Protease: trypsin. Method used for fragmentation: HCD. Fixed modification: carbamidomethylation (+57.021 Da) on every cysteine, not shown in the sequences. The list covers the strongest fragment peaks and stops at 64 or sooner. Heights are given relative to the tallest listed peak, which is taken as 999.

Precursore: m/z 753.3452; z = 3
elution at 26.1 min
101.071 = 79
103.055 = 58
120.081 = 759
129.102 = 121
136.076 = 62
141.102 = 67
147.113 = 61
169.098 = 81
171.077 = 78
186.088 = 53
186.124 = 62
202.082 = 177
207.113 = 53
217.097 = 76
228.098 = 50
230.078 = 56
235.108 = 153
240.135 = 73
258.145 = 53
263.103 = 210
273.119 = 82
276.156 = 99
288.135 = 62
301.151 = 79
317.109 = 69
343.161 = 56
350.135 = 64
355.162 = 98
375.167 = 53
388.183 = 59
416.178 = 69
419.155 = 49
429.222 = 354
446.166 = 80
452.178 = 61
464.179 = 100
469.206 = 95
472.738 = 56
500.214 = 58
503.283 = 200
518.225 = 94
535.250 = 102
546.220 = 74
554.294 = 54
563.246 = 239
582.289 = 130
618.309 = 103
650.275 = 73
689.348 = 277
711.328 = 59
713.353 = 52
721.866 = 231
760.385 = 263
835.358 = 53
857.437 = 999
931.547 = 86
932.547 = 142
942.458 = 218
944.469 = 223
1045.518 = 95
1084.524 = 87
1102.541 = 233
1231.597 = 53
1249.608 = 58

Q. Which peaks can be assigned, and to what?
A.
147.113	y1 +K
276.156	y2 +E
503.283	y4 +NI
618.309	y5 +D
689.348	y6 +A
760.385	y7 +A
857.437	y8 +P
429.222	y8 2+
944.469	y9 +S
472.738	y9 2+
1045.518	y10 +T
1102.541	y11 +G
1249.608	y12 +F
263.103	b2 +FD
350.135	b3 +S
464.179	b4 +N
563.246	b5 +V
650.275	b6 +S
835.358	b8 +GQ
129.102	y1-H2O
258.145	y2-H2O
1084.524	y11-H2O
1231.597	y12-H2O
446.166	b4-H2O
546.220	b5-NH3
235.108	a2
535.250	a5
141.102	int(PA-CO)
169.098	int(PA)
186.088	int(GQ)
202.082	int(SN)
230.078	int(DN)
240.135	int(PAA)
273.119	int(SGQ)
301.151	int(SNV)
317.109	int(DSN)
343.161	int(DNI)
355.162	int(PAAD)
388.183	int(SNVS)
416.178	int(DSNV)
469.206	int(PAADN)
582.289	int(PAADNI)
101.071	immonium Q
120.081	immonium F

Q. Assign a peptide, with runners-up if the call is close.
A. FDSNVSGQSSFGTSPAADNIEK, 99%